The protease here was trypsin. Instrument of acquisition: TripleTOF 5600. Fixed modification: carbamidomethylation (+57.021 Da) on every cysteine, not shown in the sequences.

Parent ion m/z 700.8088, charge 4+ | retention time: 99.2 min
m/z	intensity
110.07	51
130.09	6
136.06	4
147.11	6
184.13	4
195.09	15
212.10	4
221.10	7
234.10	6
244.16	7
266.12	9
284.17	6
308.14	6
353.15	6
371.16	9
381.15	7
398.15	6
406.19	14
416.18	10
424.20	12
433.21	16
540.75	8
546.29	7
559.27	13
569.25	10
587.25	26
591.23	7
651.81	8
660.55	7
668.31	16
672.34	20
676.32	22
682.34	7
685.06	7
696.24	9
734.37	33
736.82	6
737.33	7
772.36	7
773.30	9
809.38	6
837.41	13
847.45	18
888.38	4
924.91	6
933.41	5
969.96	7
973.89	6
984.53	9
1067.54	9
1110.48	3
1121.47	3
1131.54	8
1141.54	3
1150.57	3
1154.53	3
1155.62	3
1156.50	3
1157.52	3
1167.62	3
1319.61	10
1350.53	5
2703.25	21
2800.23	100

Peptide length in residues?
25 residues.

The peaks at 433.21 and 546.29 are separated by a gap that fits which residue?
It works out to 113.08, which fits leucine or isoleucine (L/I) (residue mass 113.08).

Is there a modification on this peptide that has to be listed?
Yes, the peptide has phosphorylation on S12 and oxidation on M16.

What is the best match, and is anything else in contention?
#1 HGGTAYIHQDGS(+79.97)EHVM(+15.99)HLSTINGDK - firm

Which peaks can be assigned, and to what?
| m/z | ion |
|---|---|
| 110.07 | imm. H |
| 147.11 | y1 |
| 195.09 | b2 |
| 234.10 | b3-H2O |
| 266.12 | int. HQ |
| 353.15 | b4 |
| 381.15 | int. HQD |
| 406.19 | b5-H2O |
| 416.18 | y4-NH3 |
| 424.20 | b5 |
| 433.21 | y4 |
| 540.75 | b10++ |
| 546.29 | y5 |
| 569.25 | b11++ |
| 587.25 | b6 |
| 676.32 | parent-H3PO4++++ |
| 682.34 | b7-H2O |
| 734.37 | y7 |
| 736.82 | b14-H3PO4++ |
| 837.41 | b8 |
| 847.45 | y8 |
| 888.38 | y24+++ |
| 973.89 | y17-NH3++ |
| 1067.54 | y10-CH4SO |
| 1131.54 | y10 |

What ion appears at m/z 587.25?
That's b6 at m/z 587.25, in other words the first 6 residues (HGGTAY), charge 1+.